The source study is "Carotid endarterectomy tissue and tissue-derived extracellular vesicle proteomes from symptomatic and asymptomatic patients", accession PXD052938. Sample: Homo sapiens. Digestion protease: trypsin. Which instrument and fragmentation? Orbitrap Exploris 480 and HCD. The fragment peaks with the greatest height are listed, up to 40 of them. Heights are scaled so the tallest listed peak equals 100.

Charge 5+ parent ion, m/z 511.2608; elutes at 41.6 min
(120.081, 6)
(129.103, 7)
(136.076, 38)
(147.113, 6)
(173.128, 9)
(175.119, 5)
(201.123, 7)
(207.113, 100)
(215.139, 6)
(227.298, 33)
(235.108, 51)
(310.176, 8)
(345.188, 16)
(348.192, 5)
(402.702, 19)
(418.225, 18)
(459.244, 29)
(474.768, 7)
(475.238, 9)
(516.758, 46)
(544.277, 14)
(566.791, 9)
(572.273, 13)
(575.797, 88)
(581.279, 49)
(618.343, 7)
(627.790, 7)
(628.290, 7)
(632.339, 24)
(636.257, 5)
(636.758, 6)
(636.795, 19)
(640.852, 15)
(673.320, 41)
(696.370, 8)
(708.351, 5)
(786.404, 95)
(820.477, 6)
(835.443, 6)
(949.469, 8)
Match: IRELEGHISDLQEDLDSERAAR
Estimated confidence: 90%
Alternative assignments: n/a
PTMs: none
Calculated monoisotopic mass: 2551.2627 Da
Error: +1.9 ppm
Cleavages seen: 10 of 21
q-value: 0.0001
From protein: Myosin-11 (MYH11, P35749)
Protein positions: 1113-1134
Order not shown by the fragments: I1-H7, S9-D10, S17-A21
Identified fragments: 575.797: b10++ | 581.279: y10++ | 516.758: y9++ | 459.244: y8++ | 632.339: b11++ | 402.702: y7++ | 636.795: y11-NH3++ | 418.225: b7++ | 345.188: y6++ | 572.273: y10-H2O++ | 173.128: internal-IS-CO | 566.791: b10-H2O++ | 696.370: b12++ | 201.123: internal-IS | 474.768: b8++ | 835.443: b7 | 175.119: y1
Likely interfering peptide: AYLESFYK (2+), giving 147.113: y1 | 235.108: b2 | 310.176: y2 | 348.192: b3 | 544.277: y4 | 673.320: y5 | 786.404: y6 | 949.469: y7